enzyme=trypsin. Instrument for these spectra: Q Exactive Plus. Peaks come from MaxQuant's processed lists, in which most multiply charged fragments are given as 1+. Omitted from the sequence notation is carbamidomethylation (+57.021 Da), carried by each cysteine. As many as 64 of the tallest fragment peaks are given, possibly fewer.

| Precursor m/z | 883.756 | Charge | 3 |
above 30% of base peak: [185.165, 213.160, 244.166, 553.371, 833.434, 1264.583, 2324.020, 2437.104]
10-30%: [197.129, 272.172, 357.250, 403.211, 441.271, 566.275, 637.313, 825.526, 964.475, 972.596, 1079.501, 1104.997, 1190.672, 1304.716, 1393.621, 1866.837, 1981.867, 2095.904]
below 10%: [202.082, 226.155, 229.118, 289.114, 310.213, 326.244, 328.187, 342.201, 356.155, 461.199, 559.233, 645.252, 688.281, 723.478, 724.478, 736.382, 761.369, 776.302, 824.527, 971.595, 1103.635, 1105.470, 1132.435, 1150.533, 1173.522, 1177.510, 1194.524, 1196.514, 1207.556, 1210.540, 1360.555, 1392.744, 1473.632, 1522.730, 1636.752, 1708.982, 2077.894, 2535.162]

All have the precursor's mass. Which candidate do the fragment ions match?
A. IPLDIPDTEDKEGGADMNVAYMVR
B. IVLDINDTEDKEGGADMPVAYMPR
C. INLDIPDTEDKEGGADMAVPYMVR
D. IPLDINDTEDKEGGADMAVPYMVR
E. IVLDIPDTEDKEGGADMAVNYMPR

IVLDINDTEDKEGGADMPVAYMPR, listed as B. The b and y ion matches total 0 for A, 23 for B, 0 for C, 0 for D and 10 for E.

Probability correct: 99%
Fragment matches: 185.165 [a2], 197.129 [internal PV], 213.160 [b2], 229.118 [internal LD], 272.172 [y2], 326.244 [b3], 328.187 [internal VLD], 342.201 [internal LDI], 403.211 [y3], 441.271 [b4], 566.275 [y4], 637.313 [y5], 736.382 [y6], 761.369 [y14++], 833.434 [y7], 964.475 [y8], 1079.501 [y9], 1104.997 [y20++], 1150.533 [y10], 1207.556 [y11], 1210.540 [y22-NH3++], 1264.583 [y12], 1393.621 [y13], 1636.752 [y15], 1866.837 [y17], 1981.867 [y18], 2077.894 [y19-H2O], 2095.904 [y19], 2324.020 [y21], 2437.104 [y22]